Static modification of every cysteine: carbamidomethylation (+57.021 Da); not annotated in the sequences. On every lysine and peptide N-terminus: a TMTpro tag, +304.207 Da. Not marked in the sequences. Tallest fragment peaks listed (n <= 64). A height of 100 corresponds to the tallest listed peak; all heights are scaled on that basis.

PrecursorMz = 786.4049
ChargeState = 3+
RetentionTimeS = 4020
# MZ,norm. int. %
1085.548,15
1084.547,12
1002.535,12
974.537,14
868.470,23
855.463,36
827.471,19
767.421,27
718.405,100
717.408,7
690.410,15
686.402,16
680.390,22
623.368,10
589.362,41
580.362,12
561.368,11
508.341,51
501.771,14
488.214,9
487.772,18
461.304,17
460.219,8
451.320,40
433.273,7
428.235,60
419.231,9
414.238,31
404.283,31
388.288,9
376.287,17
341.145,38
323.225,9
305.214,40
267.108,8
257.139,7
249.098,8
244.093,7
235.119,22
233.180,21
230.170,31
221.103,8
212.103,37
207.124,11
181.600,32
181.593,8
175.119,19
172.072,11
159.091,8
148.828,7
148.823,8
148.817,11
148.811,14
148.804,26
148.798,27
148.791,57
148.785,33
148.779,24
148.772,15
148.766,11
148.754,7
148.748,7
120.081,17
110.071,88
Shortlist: {"VGQEHFPNEFTSGDGK": "99%"}
Modified residues: only the fixed ones | Chemical formula: C92[13C]14H159N23[15N]4O33 | Theoretical neutral mass: 2356.1945 Da | Error: -0.7 ppm | Cleavages seen: 12 of 15 | Protein match: Beta-ureidopropionase (Upb1, Q8VC97) | Location: 289-304 | Stretches of unproven order: P7-F10
Fragment assignments: imm H = 110.071, imm F = 120.081, internal PN = 212.103, internal NE = 244.093, internal EH-H2O = 249.098, internal EH = 267.108, intact tag = 305.214, internal PNE = 341.145, a1+ = 376.287, b1+ = 404.283, b5-H2O++ = 419.231, b5++ = 428.235, y1+ = 451.320, b2+ = 461.304, internal FPNE = 488.214, b6++ = 501.771, y2+ = 508.341, a3+ = 561.368, b3+ = 589.362, y3+ = 623.368, y4+ = 680.390, a4+ = 690.410, b4+ = 718.405, y5+ = 767.421, a5+ = 827.471, b5+ = 855.463, y6+ = 868.470, a6+ = 974.537, b6+ = 1002.535

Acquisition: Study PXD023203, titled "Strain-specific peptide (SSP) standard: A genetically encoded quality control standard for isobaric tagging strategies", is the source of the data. Organism: Mus musculus. The sample: material: liver; mixed channels: liver from 8 mouse strains (129S1/SvImJ, A/J, C57BL/6J, CAST/EiJ, NOD/ShiLtJ, NZO/HlLtJ, PWK/PhJ, WSB/EiJ). Proteolytic enzyme: trypsin. Fragment spectra were generated by HCD and measured on Orbitrap Eclipse.